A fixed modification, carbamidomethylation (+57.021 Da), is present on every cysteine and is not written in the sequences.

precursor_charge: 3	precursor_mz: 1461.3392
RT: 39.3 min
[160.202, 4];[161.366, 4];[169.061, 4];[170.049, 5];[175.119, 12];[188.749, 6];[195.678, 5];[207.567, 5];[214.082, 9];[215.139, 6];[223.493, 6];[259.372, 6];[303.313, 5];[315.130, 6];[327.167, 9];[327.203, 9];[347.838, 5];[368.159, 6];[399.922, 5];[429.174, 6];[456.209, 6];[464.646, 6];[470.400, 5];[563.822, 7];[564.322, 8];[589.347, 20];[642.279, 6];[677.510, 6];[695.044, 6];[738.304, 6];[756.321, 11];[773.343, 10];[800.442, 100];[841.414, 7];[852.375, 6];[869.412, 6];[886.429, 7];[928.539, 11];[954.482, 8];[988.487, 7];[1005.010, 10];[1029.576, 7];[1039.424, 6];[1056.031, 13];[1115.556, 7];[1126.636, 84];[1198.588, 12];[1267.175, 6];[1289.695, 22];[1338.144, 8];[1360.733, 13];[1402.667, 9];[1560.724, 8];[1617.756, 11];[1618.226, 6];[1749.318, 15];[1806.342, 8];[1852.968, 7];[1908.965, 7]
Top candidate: GSSLEANNITYNWEEYDNATTTSGTNSTAYPTKPNGPLFR
Probability correct: 90%
Mods: none | Precursor mass error: -2.0 ppm | Backbone bonds with an ion: 13 of 39 | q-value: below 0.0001 | Protein: Proprotein convertase, P (Fjoh_0798, A5FLU4) | Residues: 443-482 | Organism: Flavobacterium johnsoniae | Observed mass: 4380.996 Da | Residues the ladder does not order: G1-N8, T10-D17, N18-T21, S23-T28, P34-N35, G36-F39
Fragment annotation: y7 = 800.442 | y10 = 1126.636 | y11 = 1289.695 | y5 = 589.347 | y12 = 1360.733 | y1 = 175.119 | y23++ = 1198.588 | b8-NH3 = 756.321 | y8 = 928.539 | b8 = 773.343 | y19++ = 1005.010 | b3-H2O = 214.082 | b4-H2O = 327.167 | PTK internal = 327.203 | y18++ = 954.482 | y10++ iso1 = 564.322 | y9 = 1029.576 | b9 = 886.429 | y10++ = 563.822 | b7-NH3 = 642.279 | IT internal = 215.139 | EANN internal = 429.174 | EAN internal = 315.130 | b5-H2O = 456.209

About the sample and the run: The sample is from Flavobacterium johnsoniae UW101. Conditions of this sample: strain: UW101; extract: SDS-PAGE gel bands, trypsin digest. The proteins underwent trypsin digestion. Instrument used: Orbitrap Fusion Lumos.